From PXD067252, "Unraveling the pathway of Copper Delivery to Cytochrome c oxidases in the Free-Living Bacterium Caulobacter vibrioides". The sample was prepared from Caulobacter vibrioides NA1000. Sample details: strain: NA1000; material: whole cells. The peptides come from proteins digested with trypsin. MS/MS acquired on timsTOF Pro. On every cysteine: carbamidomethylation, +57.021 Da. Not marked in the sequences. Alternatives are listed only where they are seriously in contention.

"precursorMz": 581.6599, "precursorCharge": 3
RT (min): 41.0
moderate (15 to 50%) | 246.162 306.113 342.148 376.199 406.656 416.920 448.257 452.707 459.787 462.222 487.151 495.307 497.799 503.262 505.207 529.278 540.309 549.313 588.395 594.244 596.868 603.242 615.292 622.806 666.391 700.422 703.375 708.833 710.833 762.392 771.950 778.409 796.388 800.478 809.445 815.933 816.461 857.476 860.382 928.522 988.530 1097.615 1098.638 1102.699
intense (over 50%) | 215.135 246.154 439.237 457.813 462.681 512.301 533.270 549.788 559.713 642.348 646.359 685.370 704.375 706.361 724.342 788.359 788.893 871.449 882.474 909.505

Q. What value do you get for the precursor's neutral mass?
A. It comes to 1741.958 Da, via (m/z − 1.00728) × 3.

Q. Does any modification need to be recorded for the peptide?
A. No, none.

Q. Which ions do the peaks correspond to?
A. {"246.15": "y2", "462.22": "y4", "533.27": "y5", "540.31": "b11-H2O++", "549.31": "b11++", "642.35": "b6", "646.36": "y6", "685.37": "y7-H2O", "703.38": "y7", "809.45": "b8-NH3", "816.46": "y8", "909.51": "b9-H2O", "988.53": "y10", "1097.62": "b11"}

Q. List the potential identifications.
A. AKAEELLATLGLASEAR - near certain, 99%

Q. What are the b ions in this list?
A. b6 and b11.

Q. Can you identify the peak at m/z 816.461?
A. The signal at m/z 816.461 corresponds to y8, namely the last 8 residues (LGLASEAR), charge 1+.

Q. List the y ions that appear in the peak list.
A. y2, y4, y5, y6, y7, y8 and y10.